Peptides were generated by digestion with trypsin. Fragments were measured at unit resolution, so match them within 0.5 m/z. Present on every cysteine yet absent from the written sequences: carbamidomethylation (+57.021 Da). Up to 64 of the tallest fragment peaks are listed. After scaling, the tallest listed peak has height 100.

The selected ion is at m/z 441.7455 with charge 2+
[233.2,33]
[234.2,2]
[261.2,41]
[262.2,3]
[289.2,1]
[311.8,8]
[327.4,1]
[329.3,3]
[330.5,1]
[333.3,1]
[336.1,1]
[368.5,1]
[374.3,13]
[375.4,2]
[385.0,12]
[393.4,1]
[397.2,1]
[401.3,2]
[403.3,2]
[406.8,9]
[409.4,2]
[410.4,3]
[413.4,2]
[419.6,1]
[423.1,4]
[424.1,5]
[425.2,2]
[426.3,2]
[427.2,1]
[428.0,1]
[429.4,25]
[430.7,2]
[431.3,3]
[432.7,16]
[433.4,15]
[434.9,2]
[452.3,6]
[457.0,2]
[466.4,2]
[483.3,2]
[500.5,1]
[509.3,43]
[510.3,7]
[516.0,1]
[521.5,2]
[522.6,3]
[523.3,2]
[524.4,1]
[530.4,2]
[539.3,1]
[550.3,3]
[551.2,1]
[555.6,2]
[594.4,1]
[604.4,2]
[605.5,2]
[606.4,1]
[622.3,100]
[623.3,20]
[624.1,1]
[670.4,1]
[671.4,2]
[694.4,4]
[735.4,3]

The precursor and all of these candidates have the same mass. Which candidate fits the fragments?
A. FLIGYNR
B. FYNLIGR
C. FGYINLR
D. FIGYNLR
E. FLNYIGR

FLIGYNR, labeled A. b and y ions matched to peaks: 11 for A, 3 for B, 2 for C, 5 for D and 6 for E.

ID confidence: 99%
Fragment matches: 233.2 [a2]; 261.2 [b2]; 311.8 [y5^2]; 374.3 [b3]; 375.4 [b3 13C]; 431.3 [b4]; 432.7 [precursor-18^2]; 452.3 [y3]; 509.3 [y4]; 510.3 [y4 13C]; 622.3 [y5]; 623.3 [y5 13C]; 735.4 [y6]